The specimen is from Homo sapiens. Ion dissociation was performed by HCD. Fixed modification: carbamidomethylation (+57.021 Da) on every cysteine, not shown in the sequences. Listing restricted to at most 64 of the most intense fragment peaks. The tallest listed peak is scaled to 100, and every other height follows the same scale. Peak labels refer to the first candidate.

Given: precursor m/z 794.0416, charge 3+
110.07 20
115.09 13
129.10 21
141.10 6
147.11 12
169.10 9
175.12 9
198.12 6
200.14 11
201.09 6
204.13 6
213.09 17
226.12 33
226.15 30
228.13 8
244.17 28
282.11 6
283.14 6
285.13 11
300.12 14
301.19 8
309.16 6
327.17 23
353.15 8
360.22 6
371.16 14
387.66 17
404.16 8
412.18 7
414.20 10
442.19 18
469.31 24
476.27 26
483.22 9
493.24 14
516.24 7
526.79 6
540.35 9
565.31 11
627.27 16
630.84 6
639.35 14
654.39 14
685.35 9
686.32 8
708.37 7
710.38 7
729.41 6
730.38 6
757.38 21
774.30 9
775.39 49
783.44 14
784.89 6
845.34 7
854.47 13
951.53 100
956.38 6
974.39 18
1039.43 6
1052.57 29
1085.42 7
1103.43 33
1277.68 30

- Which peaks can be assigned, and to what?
  951.53 = y9 | 1103.43 = b11 | 226.12 = internal-PQ | 1277.68 = y12 | 226.15 = y2-H2O | 1052.57 = y10 | 244.17 = y2 | 476.27 = y9²⁺ | 469.31 = y4 | 327.17 = internal-PQT | 129.10 = y1-H2O | 442.19 = b5 | 974.39 = b10 | 213.09 = b2 | 627.27 = b7 | 654.39 = y6 | 300.12 = b3 | 783.44 = y7 | 639.35 = y12²⁺ | 371.16 = b4 | 854.47 = y8 | 147.11 = y1 | 414.20 = a5 | 540.35 = y5 | 774.30 = b8 | 483.22 = internal-PAENA | 169.10 = internal-PA | 353.15 = b4-H2O | 404.16 = internal-AGQM[Oxidation] | 845.34 = b9 | 1085.42 = b11-H2O | 412.18 = internal-PAEN | 141.10 = internal-PA-CO | 198.12 = internal-PQ-CO | 1039.43 = b11-CH4SO | 283.14 = internal-NAP | 630.84 = y12-NH3²⁺ | 956.38 = b10-H2O | 201.09 = internal-AE | 526.79 = y10²⁺ | 282.11 = b3-H2O | 309.16 = internal-PQT-H2O

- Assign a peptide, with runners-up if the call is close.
  PDSAAGQM[Oxidation]AEEPQTPAENAPKPK
Probability correct: 99%

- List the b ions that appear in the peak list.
  b2, b3, b4, b5, b7, b8, b9, b10 and b11.

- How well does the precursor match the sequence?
  The mass error is +0.7 ppm, as the calculated m/z is 794.0410.

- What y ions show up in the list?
  y1, y2, y4, y5, y6, y7, y8, y9, y10 and y12.

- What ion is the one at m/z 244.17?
  Identity of m/z 244.17: y2 - the last 2 residues (PK), charge 1+.